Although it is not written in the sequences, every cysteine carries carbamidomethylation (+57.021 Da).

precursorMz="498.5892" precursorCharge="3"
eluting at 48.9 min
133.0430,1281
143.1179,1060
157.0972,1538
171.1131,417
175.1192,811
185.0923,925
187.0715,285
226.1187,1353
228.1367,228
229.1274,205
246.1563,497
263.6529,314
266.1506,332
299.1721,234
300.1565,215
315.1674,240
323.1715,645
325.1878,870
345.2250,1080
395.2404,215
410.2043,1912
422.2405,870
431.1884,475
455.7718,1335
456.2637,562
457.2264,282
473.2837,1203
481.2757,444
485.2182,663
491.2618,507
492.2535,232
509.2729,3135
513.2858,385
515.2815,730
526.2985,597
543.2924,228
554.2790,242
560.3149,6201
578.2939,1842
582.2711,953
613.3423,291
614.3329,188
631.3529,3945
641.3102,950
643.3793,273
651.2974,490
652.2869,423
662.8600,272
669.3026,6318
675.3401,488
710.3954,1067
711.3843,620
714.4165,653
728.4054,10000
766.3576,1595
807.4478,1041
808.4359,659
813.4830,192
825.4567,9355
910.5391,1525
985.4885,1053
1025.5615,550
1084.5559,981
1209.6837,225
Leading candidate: SPPQVCPPASQVAR (almost certain, 99%)
Mods: only the fixed ones
Share of listed intensity explained: 82%
Cleavages seen: 11 of 13
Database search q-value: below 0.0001
Precursor neutral mass: 1492.746 Da
Order not fixed by the main ion series: S1-P2, P3-Q4
Fragment annotation:
| m/z | ion |
|---|---|
| 728.41 | y7 |
| 825.46 | y8 |
| 669.30 | b6 |
| 560.31 | y5 |
| 631.35 | y6 |
| 509.27 | b5 |
| 410.20 | b4 |
| 766.36 | b7 |
| 157.10 | a2 |
| 226.12 | int PQ |
| 133.04 | immonium C(cam) |
| 473.28 | y4 |
| 345.23 | y3 |
| 710.40 | y7-H2O |
| 985.49 | y9 |
| 807.45 | y8-H2O |
| 1084.56 | y10 |
| 582.27 | int PPQVC |
| 641.31 | a6 |
| 185.09 | b2 |
| 325.19 | int PQV |
| 422.24 | int PPQV |
| 175.12 | y1 |
| 485.22 | int PQVC |
| 808.44 | y8-NH3 |
| 323.17 | int PPQ |
| 711.38 | y7-NH3 |
| 491.26 | b5-H2O |
| 246.16 | y2 |
| 651.30 | b6-H2O |
| 481.28 | a5 |
| 266.15 | int PPA |
| 613.34 | y6-H2O |
| 315.17 | int SQV |
| 299.17 | int QVA |
| 228.14 | int QV |
| 543.29 | y5-NH3 |
| 229.13 | y2-NH3 |
Looks chimeric with: AVDAIDPVAKPEAAK (3+), giving b2 171.11, y5 515.28, y6 643.38, y7 714.42, y8 813.48, y9 910.54, y10 1025.56, y12 1209.68

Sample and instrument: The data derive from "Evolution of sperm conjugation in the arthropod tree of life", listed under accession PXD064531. The sample: organism: Cuerna striata; material: spermatostyles (pooled from several males); extract: SDS-PAGE gel slice, in-gel tryptic digest; fraction: gel slice 2. Digestion was done with trypsin. Mass spectrometer used: Orbitrap Fusion Lumos.